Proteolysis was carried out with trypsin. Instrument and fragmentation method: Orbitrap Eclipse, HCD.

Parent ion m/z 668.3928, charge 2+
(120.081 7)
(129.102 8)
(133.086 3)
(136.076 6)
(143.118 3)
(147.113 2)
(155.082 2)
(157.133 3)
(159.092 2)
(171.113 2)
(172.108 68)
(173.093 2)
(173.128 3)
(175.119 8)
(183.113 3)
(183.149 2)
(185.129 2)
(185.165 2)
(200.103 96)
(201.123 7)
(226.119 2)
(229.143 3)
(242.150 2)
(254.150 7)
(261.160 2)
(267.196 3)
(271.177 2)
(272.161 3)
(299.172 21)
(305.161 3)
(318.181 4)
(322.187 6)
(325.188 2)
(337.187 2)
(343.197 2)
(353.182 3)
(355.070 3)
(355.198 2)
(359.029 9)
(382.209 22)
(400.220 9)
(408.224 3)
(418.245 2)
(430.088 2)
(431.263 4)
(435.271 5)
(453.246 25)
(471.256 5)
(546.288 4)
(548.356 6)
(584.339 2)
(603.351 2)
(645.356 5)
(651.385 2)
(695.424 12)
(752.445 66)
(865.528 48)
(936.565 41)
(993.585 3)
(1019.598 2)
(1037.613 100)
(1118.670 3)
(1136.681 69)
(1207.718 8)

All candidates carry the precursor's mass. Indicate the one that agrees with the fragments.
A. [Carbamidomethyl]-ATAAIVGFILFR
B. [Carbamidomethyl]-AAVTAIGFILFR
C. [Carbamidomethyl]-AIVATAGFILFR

Answer: B
The b and y ion matches total 8 for A, 16 for B and 9 for C.

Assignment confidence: 0.85
Fragment assignments: 120.08 imm F | 143.12 int(AV-CO) | 155.08 int(TA-H2O) | 157.13 int(AI-CO) | 171.11 int(AV) | 172.11 a2 | 173.09 int(TA) | 173.13 int(VT-CO) | 175.12 y1 | 183.11 int(VT-H2O) | 185.13 int(AI) | 200.10 b2 | 201.12 int(VT) | 242.15 int(AIG) | 254.15 int(AVT-H2O) | 261.16 int(FI) | 271.18 a3 | 272.16 int(AVT) | 299.17 b3 | 305.16 y2-NH3 | 318.18 int(IGF) | 322.19 y2 | 343.20 int(AVTA) | 382.21 b4-H2O | 400.22 b4 | 418.25 y3-NH3 | 431.26 int(IGFI) | 435.27 y3 | 453.25 b5-H2O | 471.26 b5 | 548.36 y4 | 584.34 b6 | 695.42 y5 | 752.45 y6 | 865.53 y7 | 936.57 y8 | 1019.60 y9-H2O | 1037.61 y9 | 1118.67 y10-H2O | 1136.68 y10 | 1207.72 y11